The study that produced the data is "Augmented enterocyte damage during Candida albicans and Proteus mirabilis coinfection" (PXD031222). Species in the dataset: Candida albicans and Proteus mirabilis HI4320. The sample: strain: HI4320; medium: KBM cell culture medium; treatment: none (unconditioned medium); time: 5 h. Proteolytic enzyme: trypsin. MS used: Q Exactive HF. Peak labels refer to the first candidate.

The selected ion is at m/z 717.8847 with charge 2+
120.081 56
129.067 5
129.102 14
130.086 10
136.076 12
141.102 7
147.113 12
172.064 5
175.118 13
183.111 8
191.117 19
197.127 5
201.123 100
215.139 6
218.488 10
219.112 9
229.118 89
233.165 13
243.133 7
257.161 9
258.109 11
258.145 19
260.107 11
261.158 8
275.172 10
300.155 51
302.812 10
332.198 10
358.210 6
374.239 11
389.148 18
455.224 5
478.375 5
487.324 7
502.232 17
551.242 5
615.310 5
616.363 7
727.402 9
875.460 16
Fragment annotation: 147.113 y1 +K, 275.172 y2 +Q, 374.239 y3 +V, 487.324 y4 +I, 616.363 y5 +E, 875.460 y7 +MQ, 229.118 b2 +DL, 300.155 b3 +A, 129.102 y1-18, 130.086 y1-17, 257.161 y2-18, 258.145 y2-17, 727.402 y6-17, 201.123 a2, 191.117 internal AF-28, 215.139 internal EI-28, 219.112 internal AF, 233.165 internal FL-28, 243.133 internal EI, 258.109 internal QE, 260.107 internal MQ, 261.158 internal FL, 332.198 internal LAF, 389.148 internal MQE, 502.232 internal LMQE, 120.081 Imm-F
Proposed sequence: DLAFLMQEIVQK (99%)
PTMs: none; Molecular formula: C65H107N15O19S; Precursor error: -2.8 ppm; Cleavages seen: 8 of 11; From protein: Lipoprotein (PMI0112, B4EU50); Residues whose order the peaks leave open: D1-L2, F4-L5, M6-Q7